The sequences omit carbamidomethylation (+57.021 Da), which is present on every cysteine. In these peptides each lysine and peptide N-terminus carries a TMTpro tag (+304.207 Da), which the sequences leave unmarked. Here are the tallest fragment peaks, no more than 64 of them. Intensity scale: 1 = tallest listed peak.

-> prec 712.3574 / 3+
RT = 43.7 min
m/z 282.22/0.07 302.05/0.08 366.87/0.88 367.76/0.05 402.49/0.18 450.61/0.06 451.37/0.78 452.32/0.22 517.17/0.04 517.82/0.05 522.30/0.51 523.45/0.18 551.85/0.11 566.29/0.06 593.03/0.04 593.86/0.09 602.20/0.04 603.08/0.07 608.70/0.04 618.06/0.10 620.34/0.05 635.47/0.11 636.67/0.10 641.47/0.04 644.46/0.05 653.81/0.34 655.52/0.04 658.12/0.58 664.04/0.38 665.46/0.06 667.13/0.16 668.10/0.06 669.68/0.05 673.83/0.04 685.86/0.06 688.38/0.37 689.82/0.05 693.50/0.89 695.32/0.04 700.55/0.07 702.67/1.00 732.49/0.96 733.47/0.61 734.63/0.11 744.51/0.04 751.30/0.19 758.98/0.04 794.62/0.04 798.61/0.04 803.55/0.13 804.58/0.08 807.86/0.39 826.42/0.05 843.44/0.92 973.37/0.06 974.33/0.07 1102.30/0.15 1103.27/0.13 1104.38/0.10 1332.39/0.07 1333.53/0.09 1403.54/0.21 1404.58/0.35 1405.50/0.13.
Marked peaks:
mz,ion
366.87,y4^2
402.49,y5^2
451.37,y1
452.32,y1+i
517.17,y7^2
522.30,y2
523.45,y2+i
551.85,b7^2
602.20,b8^2
618.06,b9-H3PO4^2
620.34,b3-H3PO4
635.47,y3
667.13,b9^2
693.50,b10-H2O^2
700.55,y11-H2O^2
702.67,b10^2
732.49,y4
751.30,b11^2
803.55,y5
804.58,y5+i
973.37,b6
1102.30,b7
1103.27,b7+i
1332.39,b9
1403.54,b10
Proposed peptide: DMS(ph)PSAETEAPLAK (probable); alternatively DMSPS(ph)AETEAPLAK (outside chance)
The site of the modification is ambiguous.
Modified residues: phosphorylation on S3
Theoretical neutral mass: 2134.0514 Da
Organism: Mus musculus
Observed mass: 2134.050 Da
Order taken from the database: D1-A6

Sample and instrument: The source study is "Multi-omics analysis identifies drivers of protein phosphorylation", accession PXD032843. Taxonomy: Mus musculus. Sample details: strain: Collaborative Cross strains (mixed in multiplex); material: kidney; treatment: fasted 6 hours; extract: Fe-NTA phosphopeptide enrichment; multiplexed samples: male and female mice of 58 Collaborative Cross strains plus pooled reference. Peptides were produced with Lys-C as the protease. Dissociation method: CID. MS2 resolution: low (0.5 m/z tolerance).